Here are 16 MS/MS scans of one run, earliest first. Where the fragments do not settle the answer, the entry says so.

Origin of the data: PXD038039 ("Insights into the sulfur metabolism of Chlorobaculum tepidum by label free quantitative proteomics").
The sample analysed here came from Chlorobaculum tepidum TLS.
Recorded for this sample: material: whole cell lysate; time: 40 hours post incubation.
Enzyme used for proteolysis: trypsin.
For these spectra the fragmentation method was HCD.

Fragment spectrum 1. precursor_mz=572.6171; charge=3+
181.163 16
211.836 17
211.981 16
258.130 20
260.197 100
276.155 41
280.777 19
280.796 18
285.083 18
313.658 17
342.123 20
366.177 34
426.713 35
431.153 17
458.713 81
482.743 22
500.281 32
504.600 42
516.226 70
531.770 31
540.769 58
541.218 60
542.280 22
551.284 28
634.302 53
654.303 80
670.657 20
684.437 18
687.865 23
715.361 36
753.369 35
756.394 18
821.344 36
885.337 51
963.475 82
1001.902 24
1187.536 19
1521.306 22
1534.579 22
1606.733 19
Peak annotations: y2 +EK at 276.155; y6 at 634.302; y10 at 963.475; y11(2+) +V at 531.770; y15(2+) at 687.865; y16(2+) +H at 756.394; y16(3+) at 504.600; b3 +M(ox)GH at 342.123; b6 +AGA at 541.218; b7 +I at 654.303; b8 +V at 753.369; precursor-CH4SO(3+) at 551.284
First choice: M(ox)GHAGAIVSGGKGTAEEK
Conf.: strong
Mods: oxidation on M1 | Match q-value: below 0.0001 | Protein match: Succinate--CoA ligase [ADP-forming] subunit alpha (sucD, Q8KFQ3) | Order not fixed by the main ion series: M1-G2, A4-A6, S9-K12, G13-E16, E17-K18

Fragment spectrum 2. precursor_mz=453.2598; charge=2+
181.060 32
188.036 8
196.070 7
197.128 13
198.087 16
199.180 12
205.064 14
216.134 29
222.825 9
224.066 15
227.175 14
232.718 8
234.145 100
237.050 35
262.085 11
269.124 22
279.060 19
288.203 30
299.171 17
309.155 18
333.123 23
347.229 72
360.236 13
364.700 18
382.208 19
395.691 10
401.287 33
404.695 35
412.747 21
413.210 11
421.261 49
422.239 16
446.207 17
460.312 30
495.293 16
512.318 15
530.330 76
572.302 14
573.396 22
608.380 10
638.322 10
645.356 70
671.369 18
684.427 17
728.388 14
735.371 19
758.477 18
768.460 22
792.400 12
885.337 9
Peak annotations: y2 +SK at 234.145; y3 +L at 347.229; y4 +I at 460.312; y5 +L at 573.396; y7 +GQ at 758.477; b2 +M(ox)G at 205.064; b3 +Q at 333.123; b4 +L at 446.207; y2-H2O at 216.134; y6-NH3 at 684.427; b3-CH4SO at 269.124; b4-CH4SO at 382.208; b5-CH4SO at 495.293; b6-CH4SO at 608.380; precursor-CH4SO(2+) at 421.261; internal GQL at 299.171
First choice: M(ox)GQLILSK
Conf.: very strong
Mods: oxidation on M1 | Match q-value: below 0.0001 | Protein match: 30S ribosomal protein S1 (rpsA, Q8KFN4) | Order not fixed by the main ion series: S7-K8

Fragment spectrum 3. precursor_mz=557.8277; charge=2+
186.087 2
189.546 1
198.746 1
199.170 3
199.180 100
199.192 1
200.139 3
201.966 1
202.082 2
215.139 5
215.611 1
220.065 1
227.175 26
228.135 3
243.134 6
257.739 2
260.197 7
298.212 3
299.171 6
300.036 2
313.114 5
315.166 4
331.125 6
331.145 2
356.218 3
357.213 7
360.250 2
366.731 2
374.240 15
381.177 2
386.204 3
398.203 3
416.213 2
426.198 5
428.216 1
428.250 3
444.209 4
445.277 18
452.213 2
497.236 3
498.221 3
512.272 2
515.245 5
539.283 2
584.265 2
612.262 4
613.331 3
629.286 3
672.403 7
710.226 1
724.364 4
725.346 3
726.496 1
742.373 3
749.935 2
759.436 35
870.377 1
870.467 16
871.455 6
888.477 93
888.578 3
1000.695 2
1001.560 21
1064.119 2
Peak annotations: y2 +LK at 260.197; y3 +N at 374.240; y4 +A at 445.277; y6 +NL at 672.403; y7 +S at 759.436; y8 +E at 888.477; y9 +I at 1001.560; b2 +II at 227.175; b3 +E at 356.218; y3-NH3 at 357.213; y4-NH3 at 428.250; y8-H2O at 870.467; y8-NH3 at 871.455; b5-H2O at 539.283; a2 at 199.180; internal AN at 186.087; internal NL-CO at 200.139; internal SN at 202.082; internal IE-CO at 215.139; internal NL at 228.135; internal IE at 243.134; internal NLA at 299.171; internal ESN-H2O at 313.114; internal SNL at 315.166; internal ESN at 331.125; internal SNLA at 386.204; internal IESN at 444.209
First choice: IIESNLANLK
Conf.: very strong
Mods: none | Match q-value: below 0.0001 | Protein match: Rubredoxin:oxygen oxidoreductase, putative (CT2285, Q8KA83) | Order not fixed by the main ion series: N5-L6, L9-K10

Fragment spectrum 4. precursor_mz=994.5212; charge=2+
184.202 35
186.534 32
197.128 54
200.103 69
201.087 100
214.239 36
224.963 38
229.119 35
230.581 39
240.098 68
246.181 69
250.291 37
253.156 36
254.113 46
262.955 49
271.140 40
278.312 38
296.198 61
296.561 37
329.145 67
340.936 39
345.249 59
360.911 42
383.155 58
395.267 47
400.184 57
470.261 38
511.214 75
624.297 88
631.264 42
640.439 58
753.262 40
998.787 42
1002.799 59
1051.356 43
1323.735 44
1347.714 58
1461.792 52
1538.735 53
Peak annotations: y2 +VK at 246.181; y3 +V at 345.249; y6 +PVV at 640.439; y12 at 1347.714; b2 +QA at 200.103; b3 +A at 271.140; b4 +E at 400.184; b3-NH3 at 254.113; b4-NH3 at 383.155; b5-NH3 at 511.214; b6-NH3 at 624.297; internal PVV at 296.198; internal AEQ at 329.145; internal PVVV at 395.267
First choice: QAAEQLFEEQSSPVVVVK
Conf.: strong
Mods: none | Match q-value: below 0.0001 | Protein match: Succinate--CoA ligase [ADP-forming] subunit beta (sucC, Q8KFE7) | Order not fixed by the main ion series: Q1-A2, Q5-L6, F7-S12, P13-V15, V17-K18

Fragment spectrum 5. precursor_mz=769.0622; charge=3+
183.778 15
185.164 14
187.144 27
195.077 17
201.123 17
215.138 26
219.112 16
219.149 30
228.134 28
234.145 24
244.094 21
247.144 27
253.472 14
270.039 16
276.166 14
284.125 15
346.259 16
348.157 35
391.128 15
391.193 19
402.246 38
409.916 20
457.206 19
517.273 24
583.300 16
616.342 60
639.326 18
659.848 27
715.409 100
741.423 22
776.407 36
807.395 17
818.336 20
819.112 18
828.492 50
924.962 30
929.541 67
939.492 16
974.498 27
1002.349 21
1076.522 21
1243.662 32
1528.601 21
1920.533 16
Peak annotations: y3 +QVR at 402.246; y4 +D at 517.273; y5 +V at 616.342; y6 +V at 715.409; y7 +L at 828.492; y8 +T at 929.541; y11 +ANE at 1243.662; b2 +SL at 201.123; b3 +M(ox) at 348.157; b9-H2O at 818.336
First choice: SLM(ox)ETGGGSLLANETLVVDQVR
Conf.: strong
Mods: oxidation on M3 | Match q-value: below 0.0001 | Protein match: CBS domain protein (CT1038, Q8KDK9) | Order not fixed by the main ion series: S1-L2, E4-L11, A12-E14, Q20-R22

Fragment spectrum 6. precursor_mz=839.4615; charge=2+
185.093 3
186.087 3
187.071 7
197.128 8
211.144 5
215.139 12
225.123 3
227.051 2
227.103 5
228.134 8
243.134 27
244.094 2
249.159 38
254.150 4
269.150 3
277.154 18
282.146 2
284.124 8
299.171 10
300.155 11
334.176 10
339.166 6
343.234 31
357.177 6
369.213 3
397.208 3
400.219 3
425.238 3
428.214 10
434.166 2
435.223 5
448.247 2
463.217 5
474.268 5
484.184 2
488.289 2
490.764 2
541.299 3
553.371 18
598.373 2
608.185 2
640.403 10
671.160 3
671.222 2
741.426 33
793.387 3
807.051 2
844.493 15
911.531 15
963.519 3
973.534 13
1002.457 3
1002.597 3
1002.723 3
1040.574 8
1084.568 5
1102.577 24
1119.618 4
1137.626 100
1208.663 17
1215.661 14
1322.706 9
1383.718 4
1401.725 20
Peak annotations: y4 at 474.268; y7 +PAV at 741.426; y9 +GL at 911.531; y10 +E at 1040.574; y11 +P at 1137.626; y12 +A at 1208.663; y13 +N at 1322.706; b2 +IE at 243.134; b5 +LNA at 541.299; y11-H2O at 1119.618; b2-H2O at 225.123; a2 at 215.139; internal EGL-H2O at 282.146; internal PEG at 284.124; internal LNA at 299.171; internal EGL at 300.155; internal ELN-H2O at 339.166; internal ELN at 357.177; internal PEGL at 397.208; internal ELNA at 428.214
First choice: IELNAPEGLPAVLADR
Conf.: very strong
Mods: none | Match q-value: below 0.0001 | Protein match: histidine kinase (CT0658, Q8KEM9) | Order not fixed by the main ion series: I1-E2, G8-L9, P10-V12, L13-R16
Another precursor seems to contribute: YLGEIEEGFSPLPVK, 2+, precursor 839.44. Ions: b2 at 277.154; b3 at 334.176; y3 at 343.234; b4 at 463.217; y5 at 553.371; y6 at 640.403; y8 at 844.493; y9 at 973.534; y10 at 1102.577; y11 at 1215.661; y13 at 1401.725

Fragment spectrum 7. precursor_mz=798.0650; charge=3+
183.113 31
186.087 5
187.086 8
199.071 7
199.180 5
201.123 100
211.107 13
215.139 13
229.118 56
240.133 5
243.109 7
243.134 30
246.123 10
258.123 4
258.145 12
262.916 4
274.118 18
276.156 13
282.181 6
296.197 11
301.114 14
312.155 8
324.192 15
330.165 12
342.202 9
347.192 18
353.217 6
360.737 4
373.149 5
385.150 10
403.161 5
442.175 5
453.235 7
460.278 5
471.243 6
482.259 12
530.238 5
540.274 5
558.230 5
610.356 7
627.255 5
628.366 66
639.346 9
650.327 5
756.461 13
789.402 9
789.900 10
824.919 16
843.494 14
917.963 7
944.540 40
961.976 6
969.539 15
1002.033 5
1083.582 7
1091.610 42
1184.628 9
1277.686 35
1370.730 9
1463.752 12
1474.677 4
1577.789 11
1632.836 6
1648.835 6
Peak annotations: y2 +EK at 276.156; y3 +A at 347.192; y4 +L at 460.278; y6 +PA at 628.366; y7 +K at 756.461; y8 +S at 843.494; y9 +T at 944.540; y10 +F at 1091.610; y11 +W at 1277.686; y11(2+) at 639.346; y13 +GE at 1463.752; y14 +N at 1577.789; y14(2+) at 789.402; y15 +A at 1648.835; y15(2+) at 824.919; y16(2+) +W at 917.963; b2 +EV at 229.118; b3 +L at 342.202; b4 +E at 471.243; y2-H2O at 258.145; y3-NH3 at 330.165; y6-H2O at 610.356; b2-H2O at 211.107; b3-H2O at 324.192; b4-H2O at 453.235; a2 at 201.123; internal AN at 186.087; internal LE-CO at 215.139; internal ANG at 243.109; internal LE at 243.134; internal SW-CO at 246.123; internal WA at 258.123; internal SW at 274.118; internal PAL at 282.181; internal NGE at 301.114; internal PALA at 353.217; internal GEW at 373.149; internal ESW-H2O at 385.150; internal ESW at 403.161; internal PALAE at 482.259; y14(2+) M+1 at 789.900
First choice: EVLESWANGEWFTSKPALAEK
Conf.: very strong
Mods: none | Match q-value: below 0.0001 | Protein match: Aconitate hydratase B (acn, Q8KEY9) | Order not fixed by the main ion series: E1-V2, G9-E10, P16-A17, E20-K21
Another precursor seems to contribute: LISVTNPLIEIDNR, 2+, precursor 798.95. Ions: y8 at 969.539; y9 at 1083.582; y10 at 1184.628; y12 at 1370.730

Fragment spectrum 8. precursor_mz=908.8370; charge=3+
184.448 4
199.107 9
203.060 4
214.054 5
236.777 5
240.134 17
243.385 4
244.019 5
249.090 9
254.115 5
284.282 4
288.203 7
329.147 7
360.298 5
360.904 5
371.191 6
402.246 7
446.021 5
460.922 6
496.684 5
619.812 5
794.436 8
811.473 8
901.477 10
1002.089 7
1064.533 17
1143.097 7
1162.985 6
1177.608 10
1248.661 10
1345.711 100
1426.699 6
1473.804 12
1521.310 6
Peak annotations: y2 +IR at 288.203; y7 at 901.477; y8 +Y at 1064.533; y9 +I at 1177.608; y10 +A at 1248.661; y11 +P at 1345.711; y12 +K at 1473.804; y19(2+) at 1143.097; b2 +TP at 199.107; internal AQE at 329.147; internal IEQ at 371.191
First choice: TPLKIEQLAQEKPAIYNQLEEIR
Conf.: strong
Mods: none | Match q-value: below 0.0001 | Protein match: Pyruvate, phosphate dikinase (ppd, Q8KBV0) | Order not fixed by the main ion series: T1-P2, L3-K4, I5-E11, N17-E21, I22-R23

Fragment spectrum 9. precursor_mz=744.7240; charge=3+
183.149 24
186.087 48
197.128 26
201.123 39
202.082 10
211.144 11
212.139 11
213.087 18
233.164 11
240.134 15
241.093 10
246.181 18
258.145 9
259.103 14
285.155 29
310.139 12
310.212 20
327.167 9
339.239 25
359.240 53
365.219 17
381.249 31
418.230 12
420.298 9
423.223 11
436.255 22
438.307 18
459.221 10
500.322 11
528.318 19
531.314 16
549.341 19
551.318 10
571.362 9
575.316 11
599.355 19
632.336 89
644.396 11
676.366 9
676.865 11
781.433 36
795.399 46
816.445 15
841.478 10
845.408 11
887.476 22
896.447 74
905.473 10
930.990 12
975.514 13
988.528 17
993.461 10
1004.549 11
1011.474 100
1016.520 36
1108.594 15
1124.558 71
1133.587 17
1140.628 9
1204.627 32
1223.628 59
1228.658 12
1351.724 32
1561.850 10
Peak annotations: y3 +ALR at 359.240; y5 +TD at 575.316; y6 +G at 632.336; y7 +Y at 795.399; y8 +T at 896.447; y9 +D at 1011.474; y10 +I at 1124.558; y11 +V at 1223.628; y12 +K at 1351.724; y12(2+) at 676.366; y14 +PL at 1561.850; y14(2+) at 781.433; y16(2+) +PD at 887.476; y17(2+) +S at 930.990; y19(2+) +GN at 1016.520; b2 +SL at 201.123; b3 +G at 258.145; b5 +NS at 459.221; b11 at 1108.594; y9-H2O at 993.461; b3-H2O at 240.134; internal PL-CO at 183.149; internal NS at 202.082; internal PL at 211.144; internal PD at 213.087; internal GNS-H2O at 241.093; internal GNS at 259.103; internal PDP at 310.139; internal PLK at 339.239; internal PDPL at 423.223; internal PLKV at 438.307; internal PDPLK at 551.318; y12(2+) M+1 at 676.865
First choice: SLGNSPDPLKVIDTYGTDALR
Conf.: very strong
Mods: none | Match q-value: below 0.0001 | Protein match: Valine--tRNA ligase (valS, Q8KC74) | Order not fixed by the main ion series: S1-L2, P6-D7, P8-L9, T17-D18, A19-R21
Another precursor seems to contribute: ANVAEVM(ox)NIIGDVK, 2+, precursor 744.89. Ions: b2 at 186.087; y2 at 246.181; b3 at 285.155; y4 at 418.230; y5 at 531.314; y6 at 644.396; y8 at 905.473; y9 at 1004.549; y10 at 1133.587; y11 at 1204.627

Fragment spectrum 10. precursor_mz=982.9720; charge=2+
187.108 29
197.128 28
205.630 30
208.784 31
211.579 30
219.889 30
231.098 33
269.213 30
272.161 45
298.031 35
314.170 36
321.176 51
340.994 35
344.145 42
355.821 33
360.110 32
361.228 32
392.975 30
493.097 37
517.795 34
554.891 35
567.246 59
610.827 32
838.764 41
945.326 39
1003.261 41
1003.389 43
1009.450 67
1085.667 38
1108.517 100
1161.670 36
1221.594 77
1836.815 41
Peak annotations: y3 +SSK at 321.176; y5 +MD at 567.246; y9 at 1009.450; y10 +V at 1108.517; y11 +L at 1221.594; b3 +GLT at 272.161; internal VDV at 314.170; internal DDL at 344.145
First choice: GLTEDDLLVDVEVMDSSK
Conf.: strong
Mods: none | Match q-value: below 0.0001 | Protein match: DsrF protein (dsrF, Q8KE36) | Order not fixed by the main ion series: G1-T3, E4-L7, D10-V13, M14-D15, S16-K18

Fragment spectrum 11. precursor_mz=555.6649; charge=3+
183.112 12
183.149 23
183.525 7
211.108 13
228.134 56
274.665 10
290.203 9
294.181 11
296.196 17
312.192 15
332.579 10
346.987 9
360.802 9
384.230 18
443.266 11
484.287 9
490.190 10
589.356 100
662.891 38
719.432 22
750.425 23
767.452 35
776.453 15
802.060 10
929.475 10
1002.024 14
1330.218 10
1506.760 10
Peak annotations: y6 at 767.452; y6(2+) at 384.230; y8(2+) +TV at 484.287; y10(2+) +PI at 589.356; y11(2+) +F at 662.891; y12(2+) +I at 719.432; y13(2+) +N at 776.453; b2 +LN at 228.134; y6-NH3 at 750.425; b2-NH3 at 211.108; internal VPP at 294.181; internal PIT at 312.192
First choice: LNIFPITVPPLRER
Conf.: strong
Mods: none | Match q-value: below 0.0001 | Protein match: Nitrogen fixation specific regulatory protein nifA (nifA, Q8KC95) | Order not fixed by the main ion series: P5-I6, T7-V8, P9-R14

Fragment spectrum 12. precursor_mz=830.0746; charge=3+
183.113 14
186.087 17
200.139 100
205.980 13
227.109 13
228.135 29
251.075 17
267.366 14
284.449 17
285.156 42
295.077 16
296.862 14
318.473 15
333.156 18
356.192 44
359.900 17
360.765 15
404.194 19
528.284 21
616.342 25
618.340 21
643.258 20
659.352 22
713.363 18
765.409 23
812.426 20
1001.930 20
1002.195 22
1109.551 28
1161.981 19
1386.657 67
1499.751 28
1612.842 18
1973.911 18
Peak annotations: y5 at 618.340; y6 +F at 765.409; y9 +GTW at 1109.551; y11 +YN at 1386.657; y12 +I at 1499.751; y13 +L at 1612.842; b2 +NI at 228.135; b3 +G at 285.156; a2 at 200.139; internal GQ at 186.087
First choice: NIGQDYANLIYNGTWFSPMRK
Conf.: strong
Mods: none | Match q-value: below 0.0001 | Protein match: Argininosuccinate synthase (argG, Q8KDE0) | Order not fixed by the main ion series: N1-I2, Q4-N8, Y11-N12, G13-W15, S17-K21

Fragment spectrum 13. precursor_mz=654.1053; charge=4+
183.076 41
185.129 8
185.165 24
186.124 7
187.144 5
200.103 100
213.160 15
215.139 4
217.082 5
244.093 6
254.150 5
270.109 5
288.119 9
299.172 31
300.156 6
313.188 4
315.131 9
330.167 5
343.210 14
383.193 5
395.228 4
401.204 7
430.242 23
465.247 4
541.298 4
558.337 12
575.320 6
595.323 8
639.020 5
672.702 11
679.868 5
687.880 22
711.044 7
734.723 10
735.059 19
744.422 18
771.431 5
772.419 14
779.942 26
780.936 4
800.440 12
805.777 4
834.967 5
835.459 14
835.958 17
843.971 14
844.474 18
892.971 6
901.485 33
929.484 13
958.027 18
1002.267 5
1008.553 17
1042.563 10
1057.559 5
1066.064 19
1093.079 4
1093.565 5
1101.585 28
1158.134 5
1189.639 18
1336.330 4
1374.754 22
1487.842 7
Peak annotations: y3 +PAR at 343.210; y4 +S at 430.242; y5 +K at 558.337; y7 +NQ at 800.440; y8 +E at 929.484; y8(2+) at 465.247; y9 +L at 1042.563; y10 +F at 1189.639; y10(2+) at 595.323; y12 +GK at 1374.754; y12(2+) at 687.880; y13 +I at 1487.842; y13(2+) at 744.422; y14(2+) +A at 779.942; y15(2+) +Q at 843.971; y16(2+) +D at 901.485; y17(2+) +L at 958.027; y17(3+) at 639.020; y18(2+) +T at 1008.553; y18(3+) at 672.702; y19(2+) +D at 1066.064; y19(3+) at 711.044; y20(2+) +A at 1101.585; y20(3+) at 734.723; y21(2+) +L at 1158.134; y21(3+) at 772.419; b2 +AQ at 200.103; b3 +V at 299.172; y14-NH3(2+) at 771.431; y15-H2O(2+) at 834.967; y15-NH3(2+) at 835.459; y16-NH3(2+) at 892.971; y19-NH3(2+) at 1057.559; y20-NH3(2+) at 1093.079; b2-NH3 at 183.076; b4-NH3 at 395.228; internal LA at 185.129; internal VL-CO at 185.165; internal GK at 186.124; internal TL-CO at 187.144; internal VL at 213.160; internal TL at 215.139; internal DT at 217.082; internal DQ at 244.093; internal ADT-H2O at 270.109; internal ADT at 288.119; internal LAD at 300.156; internal QAI at 313.188; internal DQA at 315.131; internal DTL at 330.167; internal LADT at 401.204; y20(3+) M+1 at 735.059; y15-NH3(2+) M+1 at 835.958; y15(2+) M+1 at 844.474
First choice: AQVLADTLDQAIGKFLENQKSPAR
Conf.: very strong
Mods: none | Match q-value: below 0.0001 | Protein match: Isocitrate dehydrogenase [NADP] (icd, Q8KFH5) | Order not fixed by the main ion series: A1-Q2, G13-K14, N18-Q19, P22-R24

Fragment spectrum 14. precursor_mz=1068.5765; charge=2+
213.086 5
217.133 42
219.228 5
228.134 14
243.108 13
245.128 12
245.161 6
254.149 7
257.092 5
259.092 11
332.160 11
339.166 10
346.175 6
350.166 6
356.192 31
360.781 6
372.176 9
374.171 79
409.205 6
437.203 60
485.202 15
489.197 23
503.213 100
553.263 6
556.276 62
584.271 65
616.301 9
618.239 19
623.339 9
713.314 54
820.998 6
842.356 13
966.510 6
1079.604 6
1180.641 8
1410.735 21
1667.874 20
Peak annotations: y5 at 623.339; y8 +ETI at 966.510; y9 +L at 1079.604; y10 +T at 1180.641; y12 +TE at 1410.735; y15 +GTV at 1667.874; b2 +LN at 228.134; b3 +Q at 356.192; b3-NH3 at 339.166
First choice: LNQIGTVTETLETIELAYK
Conf.: strong
Mods: none | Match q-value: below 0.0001 | Protein match: Enolase 1 (eno1, Q8KB35) | Order not fixed by the main ion series: L1-N2, G5-V7, T8-E9, E12-I14, E15-K19

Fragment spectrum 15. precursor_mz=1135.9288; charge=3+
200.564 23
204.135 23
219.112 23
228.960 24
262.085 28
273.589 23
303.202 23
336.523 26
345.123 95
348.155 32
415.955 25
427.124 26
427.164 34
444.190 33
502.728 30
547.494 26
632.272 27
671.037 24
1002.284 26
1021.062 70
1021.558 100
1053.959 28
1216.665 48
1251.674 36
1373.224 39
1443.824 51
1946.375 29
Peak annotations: y2 +GK at 204.135; y3 +V at 303.202; y11 at 1216.665; y13 +VK at 1443.824; y19(2+) at 1021.062; b3 +GGM(ox) at 262.085; b4-H2O at 345.123; b5-H2O at 444.190; internal M(ox)TV at 348.155; y19(2+) M+1 at 1021.558
First choice: GGM(ox)TVSLSGVEAFLPGSQIDVKPVRDFDALVGK
Conf.: weak

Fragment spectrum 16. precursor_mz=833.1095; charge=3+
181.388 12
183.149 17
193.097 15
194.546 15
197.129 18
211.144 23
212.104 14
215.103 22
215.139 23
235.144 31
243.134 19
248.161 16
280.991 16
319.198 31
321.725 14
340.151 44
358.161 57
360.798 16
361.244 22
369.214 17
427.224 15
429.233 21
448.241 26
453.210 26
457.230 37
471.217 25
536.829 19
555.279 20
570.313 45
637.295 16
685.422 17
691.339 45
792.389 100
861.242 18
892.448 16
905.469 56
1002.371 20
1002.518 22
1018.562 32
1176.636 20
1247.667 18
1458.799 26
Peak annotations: y3 +TAK at 319.198; y4 +E at 448.241; y6 +GW at 691.339; y7 +T at 792.389; y8 +L at 905.469; y9 +L at 1018.562; y11 +SA at 1176.636; y12 +A at 1247.667; b2 +EL at 243.134; b3 +D at 358.161; b4 +V at 457.230; b5 +L at 570.313; b3-H2O at 340.151; a2 at 215.139; a4 at 429.233; internal LP-CO at 183.149; internal LP at 211.144; internal DV at 215.103; internal LPTG at 369.214; internal PTGGGT at 471.217
First choice: ELDVLPTGGGTPLASALLTGWETAK
Conf.: very strong
Mods: none | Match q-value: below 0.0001 | Protein match: Magnesium-chelatase 67 kDa subunit (bchD, Q93SW0) | Order not fixed by the main ion series: E1-L2, P6-L13, S15-A16, G20-W21, T23-K25